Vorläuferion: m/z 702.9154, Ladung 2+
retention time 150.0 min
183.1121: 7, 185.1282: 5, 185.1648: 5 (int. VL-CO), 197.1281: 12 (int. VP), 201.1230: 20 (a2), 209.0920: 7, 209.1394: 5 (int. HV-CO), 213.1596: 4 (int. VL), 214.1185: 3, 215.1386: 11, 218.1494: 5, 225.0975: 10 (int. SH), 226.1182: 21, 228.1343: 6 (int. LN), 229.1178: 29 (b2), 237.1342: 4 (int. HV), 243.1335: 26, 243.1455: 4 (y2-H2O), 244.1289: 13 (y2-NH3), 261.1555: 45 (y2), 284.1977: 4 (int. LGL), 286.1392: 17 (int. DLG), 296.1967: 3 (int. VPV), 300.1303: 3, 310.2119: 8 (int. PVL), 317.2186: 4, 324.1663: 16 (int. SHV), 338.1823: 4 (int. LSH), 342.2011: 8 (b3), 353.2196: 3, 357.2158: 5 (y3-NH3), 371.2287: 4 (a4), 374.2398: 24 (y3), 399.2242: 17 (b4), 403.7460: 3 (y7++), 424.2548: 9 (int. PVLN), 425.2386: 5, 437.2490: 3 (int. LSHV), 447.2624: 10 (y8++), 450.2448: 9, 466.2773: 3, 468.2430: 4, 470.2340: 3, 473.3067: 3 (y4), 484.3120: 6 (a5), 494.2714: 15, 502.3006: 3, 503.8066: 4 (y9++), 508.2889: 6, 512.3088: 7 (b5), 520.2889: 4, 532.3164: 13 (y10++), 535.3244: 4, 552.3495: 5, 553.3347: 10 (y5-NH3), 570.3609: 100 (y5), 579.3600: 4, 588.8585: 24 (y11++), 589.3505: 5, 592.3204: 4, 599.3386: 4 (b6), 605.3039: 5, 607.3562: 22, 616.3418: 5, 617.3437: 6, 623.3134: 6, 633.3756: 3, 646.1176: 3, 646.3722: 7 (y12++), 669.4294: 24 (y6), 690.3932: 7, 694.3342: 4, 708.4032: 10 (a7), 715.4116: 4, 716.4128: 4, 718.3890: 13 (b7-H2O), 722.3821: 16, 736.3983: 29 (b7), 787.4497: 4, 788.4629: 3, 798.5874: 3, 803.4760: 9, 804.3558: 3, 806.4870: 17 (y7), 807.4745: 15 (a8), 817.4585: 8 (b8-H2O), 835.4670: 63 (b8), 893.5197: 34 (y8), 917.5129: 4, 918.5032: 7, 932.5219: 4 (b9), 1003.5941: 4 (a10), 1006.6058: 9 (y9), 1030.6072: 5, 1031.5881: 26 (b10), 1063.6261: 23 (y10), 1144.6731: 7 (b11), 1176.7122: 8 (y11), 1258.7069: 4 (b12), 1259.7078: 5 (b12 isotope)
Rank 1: LDLGLSHVPVLNK (99%)
Modified residues: none | Chemical formula: C64H109N17O18 | Theoretical neutral mass: 1403.8136 Da | Precursor error: +1.8 ppm | Matched intensity: 73% | Protein match: Glutamine synthetase (glnA, Q8KCK4) | Position in protein: 425-437 | Organism: Chlorobaculum tepidum | Measured neutral mass: 1403.816 Da

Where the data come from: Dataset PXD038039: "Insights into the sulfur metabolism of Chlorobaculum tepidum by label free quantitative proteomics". The sample is from Chlorobaculum tepidum TLS. Experimental condition: material: whole cell lysate; time: 40 hours post incubation. For digestion, trypsin was used. Peptides were fragmented with HCD.